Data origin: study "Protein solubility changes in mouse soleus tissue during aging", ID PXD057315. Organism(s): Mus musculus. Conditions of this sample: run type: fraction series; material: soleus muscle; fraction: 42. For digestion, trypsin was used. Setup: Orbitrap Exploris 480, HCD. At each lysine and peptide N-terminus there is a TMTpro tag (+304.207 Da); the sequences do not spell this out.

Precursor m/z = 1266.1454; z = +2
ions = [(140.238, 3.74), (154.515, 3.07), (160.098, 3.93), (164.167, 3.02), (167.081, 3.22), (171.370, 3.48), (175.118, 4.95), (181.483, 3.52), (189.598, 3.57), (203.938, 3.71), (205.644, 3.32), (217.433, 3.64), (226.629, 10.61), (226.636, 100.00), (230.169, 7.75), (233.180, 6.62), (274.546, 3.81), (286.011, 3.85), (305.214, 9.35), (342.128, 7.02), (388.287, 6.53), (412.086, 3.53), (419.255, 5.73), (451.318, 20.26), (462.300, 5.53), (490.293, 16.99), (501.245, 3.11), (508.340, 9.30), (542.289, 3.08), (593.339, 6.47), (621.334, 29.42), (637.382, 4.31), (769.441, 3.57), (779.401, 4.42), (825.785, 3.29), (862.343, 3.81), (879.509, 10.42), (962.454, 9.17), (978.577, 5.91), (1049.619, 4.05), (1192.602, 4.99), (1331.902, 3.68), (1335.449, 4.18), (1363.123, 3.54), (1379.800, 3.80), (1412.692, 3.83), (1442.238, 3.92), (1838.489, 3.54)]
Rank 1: NAMPEDIDEYAVEIEGK
Posterior probability: 99%
PTMs: only the fixed ones | Elemental formula: C98[13C]14H177N21[15N]4O38S | Intensity explained: 38% | Protein: Titin (Ttn, A2ASS6) | Taxon: Mus musculus | Neutral mass: 2530.276 Da | Residues whose order the peaks leave open: P4-D6, I7-Y10, E13-I14
Peak labels: 305.214 [whole tag]; 342.128 [int. PED]; 419.255 [b1]; 451.318 [y1]; 462.300 [a2]; 490.293 [b2]; 508.340 [y2]; 593.339 [a3]; 621.334 [b3]; 637.382 [y3]; 879.509 [y5]; 962.454 [b6]; 978.577 [y6]; 1049.619 [y7]